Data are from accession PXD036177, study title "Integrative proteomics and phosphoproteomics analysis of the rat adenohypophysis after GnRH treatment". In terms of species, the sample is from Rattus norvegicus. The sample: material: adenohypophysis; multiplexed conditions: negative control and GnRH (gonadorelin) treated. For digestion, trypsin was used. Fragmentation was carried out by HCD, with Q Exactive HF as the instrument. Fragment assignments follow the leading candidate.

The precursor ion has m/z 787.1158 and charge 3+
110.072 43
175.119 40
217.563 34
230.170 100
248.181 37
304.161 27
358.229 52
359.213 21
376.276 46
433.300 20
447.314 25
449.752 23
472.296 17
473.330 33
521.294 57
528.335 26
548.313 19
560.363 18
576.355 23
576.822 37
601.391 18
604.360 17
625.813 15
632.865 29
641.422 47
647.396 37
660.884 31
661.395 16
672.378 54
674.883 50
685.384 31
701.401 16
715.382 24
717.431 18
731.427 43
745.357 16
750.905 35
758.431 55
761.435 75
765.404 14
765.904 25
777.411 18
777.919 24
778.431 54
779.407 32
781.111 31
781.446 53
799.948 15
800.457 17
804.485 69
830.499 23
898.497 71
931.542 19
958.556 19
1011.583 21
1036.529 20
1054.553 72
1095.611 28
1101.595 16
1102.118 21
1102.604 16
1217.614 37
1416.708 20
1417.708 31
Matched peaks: 230.170 = cleaved tag; 761.435 = y5; 898.497 = y6; 804.485 = b5; 778.431 = y13++; 781.446 = precursor-NH3+++; 674.883 = b11++; 641.422 = b4; 376.276 = y1; 110.072 = immonium H; 731.427 = b12++; 647.396 = y4; 576.822 = b9++; 781.111 = precursor-H2O+++; 632.865 = y10++; 1095.611 = b8; 528.335 = b3; 447.314 = y2; 449.752 = y6++; 576.355 = y3; 1011.583 = y7; 958.556 = b7; 548.313 = b8++; 604.360 = y9++; 800.457 = b13++ 13C; 701.401 = y11++; 799.948 = b13++
Possible sequences:
1) (+229.16)-ANIIYPGHGPVIHNAEAK(+229.16) | 99%
Modifications: a TMT 6/10/11-plex tag on the N-terminus and a TMT 6/10/11-plex tag on K18
Molecular formula: C102[13C]8H173N27[15N]2O28
Calculated mass: 2358.3214 Da
Error: +1.8 ppm
Backbone bonds with an ion: 13 of 17
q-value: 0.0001
Organism: Rattus norvegicus
Measured neutral mass: 2358.326 Da
Residues whose order the peaks leave open: A1-I3, P6-G7, P10-V11
Likely interfering peptide: (+229.16)-QYPLVTPNEER [z=2] - 175.119 = y1; 304.161 = y2; 521.294 = b2; 830.499 = b5; 931.542 = b6; 1054.553 = y9; 1217.614 = y10